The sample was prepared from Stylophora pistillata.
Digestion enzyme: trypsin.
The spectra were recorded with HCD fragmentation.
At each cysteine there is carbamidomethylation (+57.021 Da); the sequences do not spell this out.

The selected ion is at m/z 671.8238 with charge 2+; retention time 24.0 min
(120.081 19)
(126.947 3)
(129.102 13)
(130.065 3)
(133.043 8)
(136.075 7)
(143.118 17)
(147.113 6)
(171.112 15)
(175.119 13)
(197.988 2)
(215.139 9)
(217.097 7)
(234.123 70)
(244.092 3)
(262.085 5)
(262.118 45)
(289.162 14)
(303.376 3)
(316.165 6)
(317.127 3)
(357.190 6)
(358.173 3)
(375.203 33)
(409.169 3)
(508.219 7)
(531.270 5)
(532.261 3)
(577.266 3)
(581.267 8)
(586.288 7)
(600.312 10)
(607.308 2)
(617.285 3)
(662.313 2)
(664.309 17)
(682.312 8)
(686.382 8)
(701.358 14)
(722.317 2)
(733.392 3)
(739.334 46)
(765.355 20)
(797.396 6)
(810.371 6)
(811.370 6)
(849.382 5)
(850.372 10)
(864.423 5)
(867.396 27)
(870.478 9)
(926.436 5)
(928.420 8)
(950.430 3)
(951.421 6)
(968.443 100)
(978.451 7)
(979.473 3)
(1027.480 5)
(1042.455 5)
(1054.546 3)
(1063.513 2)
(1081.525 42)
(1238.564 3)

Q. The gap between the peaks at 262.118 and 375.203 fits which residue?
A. gap=113.085; residue=leucine or isoleucine (L/I); residue mass=113.084

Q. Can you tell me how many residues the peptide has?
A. The peptide is 11 residues long.

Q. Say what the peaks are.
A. 175.12 [y1] | 289.16 [y2] | 581.27 [y4] | 682.31 [y5] | 739.33 [y6] | 867.40 [y7] | 968.44 [y8] | 1081.53 [y9] | 262.12 [b2] | 375.20 [b3] | 664.31 [y5-H2O] | 849.38 [y7-H2O] | 850.37 [y7-NH3] | 950.43 [y8-H2O] | 951.42 [y8-NH3] | 1063.51 [y9-H2O] | 532.26 [y9-H2O²⁺] | 357.19 [b3-H2O] | 358.17 [b3-NH3] | 234.12 [a2] | 215.14 [IT internal] | 244.09 [EN internal] | 120.08 [imm(F)] | 136.08 [imm(Y)]

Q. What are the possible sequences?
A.
1. NFITQGTYENR (confident, 99%)

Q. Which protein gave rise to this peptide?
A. Vacuolar proton pump subunit B (VHA55, A0A2B4S736), residues 444 to 454.

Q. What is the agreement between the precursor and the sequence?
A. The m/z should be 671.8229 in theory, so the error is +1.3 ppm.